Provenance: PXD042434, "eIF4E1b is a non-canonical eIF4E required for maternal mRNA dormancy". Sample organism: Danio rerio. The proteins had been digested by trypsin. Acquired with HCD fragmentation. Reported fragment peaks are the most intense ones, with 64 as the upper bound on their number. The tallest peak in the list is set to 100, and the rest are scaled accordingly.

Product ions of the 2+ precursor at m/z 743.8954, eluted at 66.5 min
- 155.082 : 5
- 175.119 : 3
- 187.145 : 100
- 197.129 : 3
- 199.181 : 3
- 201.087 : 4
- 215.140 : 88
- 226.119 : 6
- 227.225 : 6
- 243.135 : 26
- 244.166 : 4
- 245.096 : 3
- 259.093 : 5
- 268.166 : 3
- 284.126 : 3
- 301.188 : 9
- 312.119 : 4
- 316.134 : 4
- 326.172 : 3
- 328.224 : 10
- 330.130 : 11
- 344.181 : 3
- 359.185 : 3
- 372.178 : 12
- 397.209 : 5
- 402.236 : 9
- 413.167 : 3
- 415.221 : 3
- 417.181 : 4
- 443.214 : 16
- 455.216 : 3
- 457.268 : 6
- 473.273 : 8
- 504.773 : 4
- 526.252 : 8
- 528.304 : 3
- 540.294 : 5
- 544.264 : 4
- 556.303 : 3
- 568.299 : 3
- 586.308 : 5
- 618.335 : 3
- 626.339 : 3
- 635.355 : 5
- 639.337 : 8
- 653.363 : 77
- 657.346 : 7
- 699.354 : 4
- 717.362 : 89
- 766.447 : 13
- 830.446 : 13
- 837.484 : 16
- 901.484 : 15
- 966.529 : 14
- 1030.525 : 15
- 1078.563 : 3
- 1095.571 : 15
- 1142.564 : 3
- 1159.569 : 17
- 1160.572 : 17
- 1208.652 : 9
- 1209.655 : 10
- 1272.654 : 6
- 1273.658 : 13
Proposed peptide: TIIEEAIPM[Oxidation]ATGPK [fairly confident, 90%]; TIIEEAIP[Oxidation]MATGPK [doubtful, 5%]
Molecular formula: C65H111N15O22S; Calculated mass: 1485.7749 Da; Error: +0.9 ppm; Matched intensity: 88%; Bonds covered: 10 of 13; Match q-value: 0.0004
Ion assignments under the best match: a2 (187.145); y7 (717.362); b2 (215.140); y7-CH4SO (653.363); internal-IE (243.135); y11+i (1160.572); y11 (1159.569); internal-IEEA (443.214); y9-CH4SO (837.484); y10 (1030.525); y11-CH4SO (1095.571); y9 (901.484); y10-CH4SO (966.529); y8 (830.446); y8-CH4SO (766.447); internal-IEE (372.178); internal-EEA (330.130); b3 (328.224); y12-CH4SO+i (1209.655); y4 (402.236); y12-CH4SO (1208.652); y3 (301.188); y5 (473.273); b6-H2O (639.337); b6 (657.346); y12 (1272.654); b4 (457.268); internal-EE (259.093); internal-GP (155.082); b5 (586.308); internal-PM[Oxidation]AT (417.181); internal-EA (201.087); y7-H2O (699.354); internal-EEA-H2O (312.119); internal-PM[Oxidation]A (316.134); y2 (244.166); internal-PM[Oxidation] (245.096); b2-H2O (197.129); y7(2+) (359.185); b5-H2O (568.299)